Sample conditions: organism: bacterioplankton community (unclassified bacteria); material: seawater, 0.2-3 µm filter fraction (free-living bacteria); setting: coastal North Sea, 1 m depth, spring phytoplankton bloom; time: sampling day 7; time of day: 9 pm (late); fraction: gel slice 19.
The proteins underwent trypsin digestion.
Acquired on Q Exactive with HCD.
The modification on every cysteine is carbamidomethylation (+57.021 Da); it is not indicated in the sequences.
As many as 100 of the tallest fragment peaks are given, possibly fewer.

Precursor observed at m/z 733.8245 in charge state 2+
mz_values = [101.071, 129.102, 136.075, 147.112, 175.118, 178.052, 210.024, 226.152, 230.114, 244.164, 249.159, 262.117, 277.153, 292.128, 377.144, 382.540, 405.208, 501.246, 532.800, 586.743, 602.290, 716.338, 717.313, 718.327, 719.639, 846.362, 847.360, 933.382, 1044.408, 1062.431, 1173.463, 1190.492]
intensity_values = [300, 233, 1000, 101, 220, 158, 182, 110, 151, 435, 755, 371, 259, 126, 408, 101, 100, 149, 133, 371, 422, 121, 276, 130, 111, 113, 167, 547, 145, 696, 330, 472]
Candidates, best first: {"LYQESEDTYYR": 0.99}
Mods: none
Formula: C65H91N15O24
Calculated mass: 1465.6361 Da
Explained intensity: 68%
Backbone bonds with an ion: 8 of 10
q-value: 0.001
Precursor neutral mass: 1465.634 Da
Stretches of unproven order: L1-Y2
Explained peaks:
136.075  Y immonium
249.159  a2
1062.431  y8
933.382  y7
1190.492  y9
602.290  y4
586.743  y9-H2O++
1173.463  y9-NH3
101.071  Q immonium
717.313  y5
277.153  b2
175.118  y1
501.246  y3
1044.408  y8-H2O
292.128  internal YQ
846.362  y6
405.208  b3